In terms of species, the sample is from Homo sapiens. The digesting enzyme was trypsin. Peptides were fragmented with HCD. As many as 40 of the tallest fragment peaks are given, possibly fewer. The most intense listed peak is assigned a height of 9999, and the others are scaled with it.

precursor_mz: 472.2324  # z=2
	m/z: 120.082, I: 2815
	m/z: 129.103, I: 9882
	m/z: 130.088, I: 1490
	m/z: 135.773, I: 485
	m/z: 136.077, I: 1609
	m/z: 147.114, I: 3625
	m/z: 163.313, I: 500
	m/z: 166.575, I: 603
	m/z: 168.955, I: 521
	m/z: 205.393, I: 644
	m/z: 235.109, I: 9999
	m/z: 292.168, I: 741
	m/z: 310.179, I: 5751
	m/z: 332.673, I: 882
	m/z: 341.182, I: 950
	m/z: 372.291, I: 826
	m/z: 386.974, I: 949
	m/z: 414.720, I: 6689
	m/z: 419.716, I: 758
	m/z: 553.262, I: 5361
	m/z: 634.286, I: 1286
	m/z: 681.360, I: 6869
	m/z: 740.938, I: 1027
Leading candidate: DFKNEYK
Posterior probability: 99%
Elemental formula: C43H62N10O14; Backbone bonds with an ion: 5 of 6; Protein match: DnaJ homolog subfamily B member 14 (DNAJB14, Q8TBM8); Taxon: Homo sapiens; Residues the ladder does not order: N4-E5
Peak annotations: 147.114 -> y1, 310.179 -> y2, 553.262 -> y4, 681.360 -> y5, 341.182 -> y5²⁺, 414.720 -> y6²⁺, 634.286 -> b5, 129.103 -> y1-H2O, 130.088 -> y1-NH3, 292.168 -> y2-H2O, 332.673 -> y5-NH3²⁺, 235.109 -> a2, 120.082 -> imm. F, 136.077 -> imm. Y